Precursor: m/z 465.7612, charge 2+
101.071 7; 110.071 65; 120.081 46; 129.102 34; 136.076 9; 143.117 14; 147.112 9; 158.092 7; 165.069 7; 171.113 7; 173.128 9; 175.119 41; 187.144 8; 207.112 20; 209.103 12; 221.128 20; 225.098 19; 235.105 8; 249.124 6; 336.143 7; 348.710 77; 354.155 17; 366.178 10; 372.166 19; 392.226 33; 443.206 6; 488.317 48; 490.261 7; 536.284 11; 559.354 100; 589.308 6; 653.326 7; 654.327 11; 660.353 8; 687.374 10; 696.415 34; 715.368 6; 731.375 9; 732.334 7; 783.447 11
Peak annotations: 175.119 (y1) | 488.317 (y4) | 559.354 (y5) | 696.415 (y6) | 348.710 (y6^2+) | 783.447 (y7) | 392.226 (y7^2+) | 235.105 (b2) | 372.166 (b3) | 443.206 (b4) | 158.092 (y1-NH3) | 354.155 (b3-H2O) | 207.112 (a2) | 209.103 (int HA) | 225.098 (int SH) | 110.071 (Imm-H) | 120.081 (Imm-F)
Peptide: FSHASLLR (99%)
Mods: none; Mass error: -0.5 ppm; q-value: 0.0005; Neutral mass: 929.508 Da; Specificity: one end was not made by the enzyme

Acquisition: The digesting enzyme was trypsin. Acquisition details: instrument Orbitrap Exploris 480, fragmentation HCD.